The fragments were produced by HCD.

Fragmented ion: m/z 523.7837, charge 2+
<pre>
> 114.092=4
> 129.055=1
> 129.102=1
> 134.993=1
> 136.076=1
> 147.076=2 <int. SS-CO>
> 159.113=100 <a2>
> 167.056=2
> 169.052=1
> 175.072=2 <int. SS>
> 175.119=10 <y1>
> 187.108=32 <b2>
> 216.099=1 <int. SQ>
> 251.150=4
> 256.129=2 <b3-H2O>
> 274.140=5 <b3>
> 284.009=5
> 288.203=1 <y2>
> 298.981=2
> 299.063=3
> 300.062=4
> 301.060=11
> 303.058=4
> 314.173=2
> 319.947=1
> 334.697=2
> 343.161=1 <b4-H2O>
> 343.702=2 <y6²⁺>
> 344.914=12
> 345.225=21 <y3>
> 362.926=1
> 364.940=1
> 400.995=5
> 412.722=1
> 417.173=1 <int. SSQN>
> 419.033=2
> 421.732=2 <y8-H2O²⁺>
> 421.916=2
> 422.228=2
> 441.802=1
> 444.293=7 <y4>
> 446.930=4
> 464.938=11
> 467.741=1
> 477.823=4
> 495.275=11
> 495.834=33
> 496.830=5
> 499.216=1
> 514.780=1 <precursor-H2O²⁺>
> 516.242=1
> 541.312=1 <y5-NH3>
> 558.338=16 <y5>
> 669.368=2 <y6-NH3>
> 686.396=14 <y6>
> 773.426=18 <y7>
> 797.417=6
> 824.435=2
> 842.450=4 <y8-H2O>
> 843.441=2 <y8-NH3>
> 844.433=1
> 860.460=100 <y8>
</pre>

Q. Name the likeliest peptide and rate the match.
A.
- SVSSQNVGLR (confidence 99%)

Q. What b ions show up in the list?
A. b2 and b3.

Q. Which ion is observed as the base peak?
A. mz=860.460; ion=y8; description=the last 8 residues (SSQNVGLR), charge 1+